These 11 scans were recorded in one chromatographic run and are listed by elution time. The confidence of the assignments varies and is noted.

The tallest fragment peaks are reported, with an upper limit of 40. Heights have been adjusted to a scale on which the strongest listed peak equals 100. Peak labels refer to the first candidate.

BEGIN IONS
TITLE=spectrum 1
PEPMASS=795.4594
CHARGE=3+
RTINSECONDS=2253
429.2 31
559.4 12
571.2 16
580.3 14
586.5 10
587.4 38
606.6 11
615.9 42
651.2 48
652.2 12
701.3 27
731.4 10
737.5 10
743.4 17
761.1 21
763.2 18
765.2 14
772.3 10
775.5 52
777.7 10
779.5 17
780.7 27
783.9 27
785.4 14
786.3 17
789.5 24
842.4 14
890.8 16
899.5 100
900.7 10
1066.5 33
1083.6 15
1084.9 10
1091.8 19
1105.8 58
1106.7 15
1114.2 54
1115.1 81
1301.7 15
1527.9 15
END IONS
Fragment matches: y(6) (701.3), y(7)(2+) (429.2), y(9) (1083.6), y(17)(2+) (899.5), b(1) (587.4), b(7)(2+) (580.3), b(8)(2+) (615.9), b(9) (1301.7), b(9)(2+) (651.2), b(11) (1527.9), b(17)(2+) (1105.8), b(17)(3+) (737.5), y(15)-H2O(2+) (785.4), b(3)-H2O (779.5), a(1) (559.4), parent-H2O(3+) (789.5)
First choice: [+229.1629]-K[+229.1629]PLTSSSAAPQ[+0.9840]RPISTQR (95%)
Modified residues: a TMT 6/10/11-plex tag on the N-terminus, a TMT 6/10/11-plex tag on K1 and deamidation on Q11
Precursor error: -1.1 ppm

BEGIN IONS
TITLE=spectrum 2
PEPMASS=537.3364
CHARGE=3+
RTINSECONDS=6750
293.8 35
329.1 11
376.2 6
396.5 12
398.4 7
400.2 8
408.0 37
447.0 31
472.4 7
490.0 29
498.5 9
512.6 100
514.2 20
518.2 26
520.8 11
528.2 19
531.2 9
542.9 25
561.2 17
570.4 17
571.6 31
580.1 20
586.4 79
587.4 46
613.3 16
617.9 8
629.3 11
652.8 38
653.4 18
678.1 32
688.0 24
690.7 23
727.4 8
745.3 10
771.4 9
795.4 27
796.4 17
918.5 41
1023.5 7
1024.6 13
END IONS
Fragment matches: y(1) (376.2), y(3) (586.4), y(3)(2+) (293.8), y(5)(2+) (408.0), y(7)(2+) (520.8), b(3) (570.4), b(5) (795.4), b(5)(2+) (398.4), b(6)(2+) (447.0), b(7) (1023.5), b(7)(2+) (512.6), b(8)(2+) (561.2), parent-H2O(3+) (531.2), b(5) iso1 (796.4)
First choice: [+229.1629]-QVLPQPMPIK[+229.1629] with an M+1 precursor (55%)

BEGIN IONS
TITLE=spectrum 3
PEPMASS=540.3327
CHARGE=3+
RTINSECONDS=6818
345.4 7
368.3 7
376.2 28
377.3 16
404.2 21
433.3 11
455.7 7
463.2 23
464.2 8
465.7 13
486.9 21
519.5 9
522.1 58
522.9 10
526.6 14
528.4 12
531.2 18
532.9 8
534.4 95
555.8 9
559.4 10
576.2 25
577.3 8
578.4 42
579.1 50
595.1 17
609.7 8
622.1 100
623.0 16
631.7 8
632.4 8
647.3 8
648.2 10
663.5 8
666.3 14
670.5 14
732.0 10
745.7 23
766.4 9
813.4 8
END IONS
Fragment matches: y(1) (376.2), y(2) (463.2), y(3) (576.2), y(4)(2+) (345.4), b(7)(2+) (522.1), b(8)(2+) (578.4), b(9)(2+) (622.1), y(2) iso1 (464.2), y(3) iso1 (577.3)
First choice: [+229.1629]-AQNC[+57.0215]IILLSK[+229.1629] with an M+1 precursor (70%); [+229.1629]-FSQIHSILSK[+229.1629] with an M+1 precursor (25%)
Another sequence also explains some of the peaks.

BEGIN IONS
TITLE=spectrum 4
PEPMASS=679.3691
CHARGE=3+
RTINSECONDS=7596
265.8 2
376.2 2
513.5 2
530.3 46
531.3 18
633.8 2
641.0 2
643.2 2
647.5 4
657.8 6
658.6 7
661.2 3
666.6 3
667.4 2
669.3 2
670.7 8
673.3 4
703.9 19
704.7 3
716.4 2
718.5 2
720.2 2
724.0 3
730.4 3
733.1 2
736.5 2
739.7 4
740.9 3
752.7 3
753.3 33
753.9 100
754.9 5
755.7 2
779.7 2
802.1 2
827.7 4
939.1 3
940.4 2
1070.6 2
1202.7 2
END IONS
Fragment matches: y(1) (376.2), y(3) (530.3), y(3)(2+) (265.8), y(10)(2+) (666.6), b(9)(2+) (647.5), b(10)(2+) (703.9), b(11)(2+) (753.3), parent-H2O(3+) (673.3), y(3) iso1 (531.3)
First choice: [+229.1629]-SINC[+57.0215]C[+57.0215]VGLC[+57.0215]LVPGK[+229.1629] with an M+1 precursor (40%)

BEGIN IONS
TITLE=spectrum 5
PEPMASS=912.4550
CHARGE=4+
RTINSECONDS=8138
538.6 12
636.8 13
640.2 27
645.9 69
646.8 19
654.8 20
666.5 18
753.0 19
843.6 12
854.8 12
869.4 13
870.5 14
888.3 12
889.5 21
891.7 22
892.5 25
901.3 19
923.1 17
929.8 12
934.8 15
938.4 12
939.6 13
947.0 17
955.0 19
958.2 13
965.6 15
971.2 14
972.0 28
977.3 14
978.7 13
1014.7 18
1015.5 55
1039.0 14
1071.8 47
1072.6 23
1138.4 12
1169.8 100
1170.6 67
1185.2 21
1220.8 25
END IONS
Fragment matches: y(15)(2+) (923.1), y(16)(2+) (971.2), y(18)(2+) (1071.8), y(20)(2+) (1169.8), b(10)(2+) (654.8), b(12)(2+) (753.0), b(15)(2+) (901.3), b(16)(2+) (965.6), b(15)-H2O(2+) (892.5)
First choice: [+229.1629]-VSIHSLGHM[+15.9949]TPVLSPQNLLSC[+57.0215]DTHQQQGC[+57.0215]R with an M+1 precursor (65%)

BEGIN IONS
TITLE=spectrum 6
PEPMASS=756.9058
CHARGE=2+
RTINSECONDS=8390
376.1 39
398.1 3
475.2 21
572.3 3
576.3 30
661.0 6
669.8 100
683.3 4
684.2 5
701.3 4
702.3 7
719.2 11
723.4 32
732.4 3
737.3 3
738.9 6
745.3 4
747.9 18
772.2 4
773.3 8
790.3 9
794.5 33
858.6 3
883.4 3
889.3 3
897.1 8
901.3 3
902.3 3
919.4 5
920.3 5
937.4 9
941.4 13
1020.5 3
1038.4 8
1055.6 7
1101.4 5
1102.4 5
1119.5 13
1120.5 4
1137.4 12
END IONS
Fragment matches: y(1) (376.1), y(2) (475.2), y(3) (576.3), y(4) (723.4), y(5) (794.5), y(6) (941.4), y(7) (1055.6), y(9)(2+) (669.8), b(5) (572.3), b(6) (719.2), b(7) (790.3), b(8) (937.4), b(9) (1038.4), b(10) (1137.4), b(6)-H2O (701.3), b(6)-NH3 (702.3), b(7)-H2O (772.2), b(7)-NH3 (773.3), b(8)-H2O (919.4), b(9)-H2O (1020.5), b(10)-H2O (1119.5), parent-H2O(2+) (747.9)
First choice: SSPWNFAFTVK[+229.1629] (99%)
Modified residues: a TMT 6/10/11-plex tag on K11
Precursor error: -0.3 ppm

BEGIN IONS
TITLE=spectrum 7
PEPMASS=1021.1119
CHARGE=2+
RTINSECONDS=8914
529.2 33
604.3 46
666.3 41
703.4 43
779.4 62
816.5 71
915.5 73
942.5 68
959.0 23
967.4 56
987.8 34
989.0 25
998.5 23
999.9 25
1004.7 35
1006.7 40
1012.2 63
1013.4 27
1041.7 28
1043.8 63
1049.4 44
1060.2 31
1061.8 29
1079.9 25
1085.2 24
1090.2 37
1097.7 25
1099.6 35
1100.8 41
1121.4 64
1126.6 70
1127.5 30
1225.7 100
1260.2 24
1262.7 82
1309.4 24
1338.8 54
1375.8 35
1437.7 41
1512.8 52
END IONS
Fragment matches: y(3) (604.3), y(4) (703.4), y(5) (816.5), y(6) (915.5), y(8) (1099.6), y(9) (1262.7), y(10) (1375.8), y(11) (1512.8), b(3) (529.2), b(4) (666.3), b(5) (779.4), b(6) (942.5), b(8) (1126.6), b(9) (1225.7), b(10) (1338.8), b(11) (1437.7), parent-H2O(2+) (1012.2), b(8) iso1 (1127.5)
First choice: [+229.1629]-GLQ[+0.9840]HLYALVLVNNK[+229.1629] (95%)
Modified residues: a TMT 6/10/11-plex tag on the N-terminus, deamidation on Q3 and a TMT 6/10/11-plex tag on K14
Precursor error: -2.2 ppm

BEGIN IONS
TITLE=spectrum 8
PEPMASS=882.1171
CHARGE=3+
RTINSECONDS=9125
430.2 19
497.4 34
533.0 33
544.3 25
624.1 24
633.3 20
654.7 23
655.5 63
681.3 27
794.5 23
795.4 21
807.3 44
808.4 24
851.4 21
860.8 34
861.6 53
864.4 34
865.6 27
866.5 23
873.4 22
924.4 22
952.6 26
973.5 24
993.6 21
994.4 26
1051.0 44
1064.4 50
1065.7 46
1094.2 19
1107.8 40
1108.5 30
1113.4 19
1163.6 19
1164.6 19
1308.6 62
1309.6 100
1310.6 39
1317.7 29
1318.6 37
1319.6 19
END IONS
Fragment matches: y(4) (430.2), y(5) (544.3), y(6) (681.3), y(7) (794.5), y(9) (952.6), y(12) (1308.6), y(12)(2+) (654.7), b(4) (807.3), b(5) (993.6), b(6) (1064.4), b(7) (1163.6), b(16)(2+) (1051.0), b(17)(2+) (1107.8), b(9)-H2O (1317.7), b(5)(2+) or b(2)-H2O (497.4), b(15)-H2O(2+) or b(15)-NH3(2+) (973.5), b(4) iso1 (808.4)
First choice: [+229.1629]-VWYEWAVTAPVC[+57.0215]SAIHNPTGR with an M+1 precursor (85%)
Modified residues: a TMT 6/10/11-plex tag on the N-terminus and carbamidomethylation on C12

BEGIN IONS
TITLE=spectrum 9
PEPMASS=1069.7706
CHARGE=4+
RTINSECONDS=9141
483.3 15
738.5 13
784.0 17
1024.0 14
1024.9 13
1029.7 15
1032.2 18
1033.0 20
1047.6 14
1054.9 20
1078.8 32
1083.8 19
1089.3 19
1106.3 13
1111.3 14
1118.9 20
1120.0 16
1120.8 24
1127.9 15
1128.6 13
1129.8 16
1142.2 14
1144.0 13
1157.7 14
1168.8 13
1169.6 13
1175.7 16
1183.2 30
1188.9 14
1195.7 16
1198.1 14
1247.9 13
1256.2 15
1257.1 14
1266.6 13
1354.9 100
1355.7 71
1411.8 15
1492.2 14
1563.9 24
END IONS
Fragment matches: y(16)(2+) (1033.0), y(17)(2+) (1089.3), y(22)(2+) (1354.9), y(23)(2+) (1411.8), y(26)(2+) (1563.9), b(7)(2+) (483.3), b(8) (1078.8), b(13)(2+) (784.0), b(19)(2+) (1106.3)
First choice: [+229.1629]-AHNQDLGLAGSC[+57.0215]LPVFSTLPFAYC[+57.0215]N[+0.9840]IHQVC[+57.0215]HYAQR with an M+1 precursor (55%); [+229.1629]-AHNQDLGLAGSC[+57.0215]LPVFSTLPFAYC[+57.0215]NIHQVC[+57.0215]HYAQ[+0.9840]R with an M+1 precursor (10%); [+229.1629]-AHNQDLGLAGSC[+57.0215]LPVFSTLPFAYC[+57.0215]NIHQ[+0.9840]VC[+57.0215]HYAQR with an M+1 precursor (10%); [+229.1629]-AHNQDLGLAGSC[+57.0215]LPVFSTLPFAYC[+57.0215]NIHQVC[+57.0215]HYAQR with an M+2 precursor (10%)
A deamidated peptide is hard to tell from a heavier isotope of the unmodified one.

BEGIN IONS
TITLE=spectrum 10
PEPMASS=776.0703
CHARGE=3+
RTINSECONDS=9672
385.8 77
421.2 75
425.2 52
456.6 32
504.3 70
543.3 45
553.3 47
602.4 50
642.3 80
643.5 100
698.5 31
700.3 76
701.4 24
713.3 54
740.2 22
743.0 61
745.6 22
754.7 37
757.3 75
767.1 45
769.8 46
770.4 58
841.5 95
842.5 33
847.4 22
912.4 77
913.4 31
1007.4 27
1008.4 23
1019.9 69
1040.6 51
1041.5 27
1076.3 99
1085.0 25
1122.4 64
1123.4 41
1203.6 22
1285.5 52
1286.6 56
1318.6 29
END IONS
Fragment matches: y(3) (425.2), y(4) (553.3), y(5) (700.3), y(6) (847.4), y(7) (1007.4), y(7)(2+) (504.3), y(8) (1122.4), y(9) (1285.5), y(9)(2+) (643.5), y(11)(2+) (743.0), b(3) (543.3), b(4) (642.3), b(6) (770.4), b(7) (841.5), b(8) (912.4), b(9) (1040.6), b(10) (1203.6), b(10)(2+) (602.4), b(11) (1318.6), b(12)(2+) (740.2), b(16)(2+) (1019.9), b(17)(2+) (1076.3), parent-H2O(3+) (769.8), y(5) iso1 (701.4), b(8) iso1 (913.4), b(9) iso1 (1041.5), y(8) iso1 (1123.4)
First choice: [+229.1629]-SLLVAGAAQYDC[+57.0215]FFQHLR with an M+1 precursor (90%)
Modified residues: a TMT 6/10/11-plex tag on the N-terminus and carbamidomethylation on C12

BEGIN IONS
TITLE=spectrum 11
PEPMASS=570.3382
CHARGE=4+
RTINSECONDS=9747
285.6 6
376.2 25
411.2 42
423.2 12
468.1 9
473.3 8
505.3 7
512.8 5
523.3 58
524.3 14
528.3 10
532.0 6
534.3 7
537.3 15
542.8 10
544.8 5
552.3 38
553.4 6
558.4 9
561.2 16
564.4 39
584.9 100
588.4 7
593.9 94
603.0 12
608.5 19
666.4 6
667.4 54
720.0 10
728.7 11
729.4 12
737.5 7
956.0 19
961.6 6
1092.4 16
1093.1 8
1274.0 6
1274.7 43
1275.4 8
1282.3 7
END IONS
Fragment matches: y(1) (376.2), y(2) (473.3), y(3)(2+) (285.6), y(6)(2+) (411.2), y(7)(2+) (468.1), y(8)(2+) (532.0), y(9)(2+) (588.4), b(9)(2+) (608.5), b(11)(2+) (729.4), b(8)-H2O(2+) (542.8), b(11)-H2O(2+) (720.0), a(7) (961.6), b(8)(2+) or y(3)-H2O (552.3)
First choice: [+229.1629]-IMETSPTLLQIPPGPPK[+229.1629] with an M+1 precursor (98%)
Modified residues: a TMT 6/10/11-plex tag on the N-terminus and a TMT 6/10/11-plex tag on K17

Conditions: The material is from Homo sapiens. The proteins had been digested by trypsin. Mass spectrometer: Orbitrap Fusion. Fragmentation method: CID. Fragment masses are of low resolution, good to about 0.5 m/z.